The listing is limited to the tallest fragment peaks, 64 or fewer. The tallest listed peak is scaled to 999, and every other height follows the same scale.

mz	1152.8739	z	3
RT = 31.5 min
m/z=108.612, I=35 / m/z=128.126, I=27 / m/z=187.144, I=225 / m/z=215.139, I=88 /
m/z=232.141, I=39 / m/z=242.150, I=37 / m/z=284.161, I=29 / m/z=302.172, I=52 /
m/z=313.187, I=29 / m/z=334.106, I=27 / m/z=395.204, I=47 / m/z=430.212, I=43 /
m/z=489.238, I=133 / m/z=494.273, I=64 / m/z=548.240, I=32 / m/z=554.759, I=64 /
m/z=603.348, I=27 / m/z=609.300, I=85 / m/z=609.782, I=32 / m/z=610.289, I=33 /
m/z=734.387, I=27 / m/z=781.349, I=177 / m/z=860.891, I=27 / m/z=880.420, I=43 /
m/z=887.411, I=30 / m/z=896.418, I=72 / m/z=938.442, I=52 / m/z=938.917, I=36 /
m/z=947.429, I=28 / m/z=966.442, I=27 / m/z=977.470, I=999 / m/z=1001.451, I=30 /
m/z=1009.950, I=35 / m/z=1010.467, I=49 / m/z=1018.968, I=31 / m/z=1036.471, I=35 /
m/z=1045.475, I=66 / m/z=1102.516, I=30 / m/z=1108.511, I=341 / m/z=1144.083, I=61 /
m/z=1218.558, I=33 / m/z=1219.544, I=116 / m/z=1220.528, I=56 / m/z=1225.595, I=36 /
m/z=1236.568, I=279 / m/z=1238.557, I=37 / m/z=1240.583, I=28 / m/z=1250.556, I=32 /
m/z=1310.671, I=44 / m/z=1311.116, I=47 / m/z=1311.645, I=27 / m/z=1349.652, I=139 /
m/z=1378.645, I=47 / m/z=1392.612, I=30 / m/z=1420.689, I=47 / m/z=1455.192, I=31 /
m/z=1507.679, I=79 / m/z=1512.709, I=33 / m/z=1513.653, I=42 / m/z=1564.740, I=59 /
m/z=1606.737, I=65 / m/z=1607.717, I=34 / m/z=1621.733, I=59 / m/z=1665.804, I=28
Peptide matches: {"TISMDSSDGLSRGAEVNATGSAIQMPVGDDVYGR": 0.99}
PTMs: none
Molecular formula: C141H230N42O55S2
Error: +1.9 ppm
Bond coverage: 23 of 33
Organism: Cellulophaga lytica
Observed mass: 3455.600 Da
Fragment annotation:
m/z=108.612, I=35 "?" / m/z=128.126, I=27 "?" / m/z=187.144, I=225 "a2" / m/z=215.139, I=88 "b2" /
m/z=232.141, I=39 "y2" / m/z=242.150, I=37 "int(IQ)" / m/z=284.161, I=29 "b3-H2O" / m/z=302.172, I=52 "b3" /
m/z=313.187, I=29 "int(AIQ)" / m/z=334.106, I=27 "int(SMD)" / m/z=395.204, I=47 "y3" / m/z=430.212, I=43 "?" /
m/z=489.238, I=133 "y9++" / m/z=494.273, I=64 "y4" / m/z=548.240, I=32 "b5" / m/z=554.759, I=64 "y10++" /
m/z=603.348, I=27 "?" / m/z=609.300, I=85 "y5" / m/z=609.782, I=32 "y11-H2O++" / m/z=610.289, I=33 "y11-H2O++ iso1" /
m/z=734.387, I=27 "?" / m/z=781.349, I=177 "y7" / m/z=860.891, I=27 "b17++" / m/z=880.420, I=43 "y8" /
m/z=887.411, I=30 "b18-H2O++" / m/z=896.418, I=72 "b18++" / m/z=938.442, I=52 "?" / m/z=938.917, I=36 "?" /
m/z=947.429, I=28 "?" / m/z=966.442, I=27 "b20-H2O++" / m/z=977.470, I=999 "y9" / m/z=1001.451, I=30 "?" /
m/z=1009.950, I=35 "b21-H2O++" / m/z=1010.467, I=49 "?" / m/z=1018.968, I=31 "b21++" / m/z=1036.471, I=35 "?" /
m/z=1045.475, I=66 "b22-H2O++" / m/z=1102.516, I=30 "b23-NH3++" / m/z=1108.511, I=341 "y10" / m/z=1144.083, I=61 "?" /
m/z=1218.558, I=33 "y11-H2O" / m/z=1219.544, I=116 "y11-NH3" / m/z=1220.528, I=56 "?" / m/z=1225.595, I=36 "y24++" /
m/z=1236.568, I=279 "y11" / m/z=1238.557, I=37 "?" / m/z=1240.583, I=28 "b25++" / m/z=1250.556, I=32 "b12" /
m/z=1310.671, I=44 "?" / m/z=1311.116, I=47 "?" / m/z=1311.645, I=27 "?" / m/z=1349.652, I=139 "y12" /
m/z=1378.645, I=47 "b14" / m/z=1392.612, I=30 "?" / m/z=1420.689, I=47 "y13" / m/z=1455.192, I=31 "y29++" /
m/z=1507.679, I=79 "b15" / m/z=1512.709, I=33 "y30++" / m/z=1513.653, I=42 "?" / m/z=1564.740, I=59 "y15" /
m/z=1606.737, I=65 "b16" / m/z=1607.717, I=34 "?" / m/z=1621.733, I=59 "y32++" / m/z=1665.804, I=28 "y16"

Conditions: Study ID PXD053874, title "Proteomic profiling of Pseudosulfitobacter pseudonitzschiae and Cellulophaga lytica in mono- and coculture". Species in the dataset: Cellulophaga lytica and Pseudosulfitobacter pseudonitzschiae. Sample details: material: cells from agar colonies; medium: RMAR agar (1.2% agar). Proteins were proteolysed with trypsin. The spectra come from Orbitrap Exploris 480, and fragmentation was by HCD.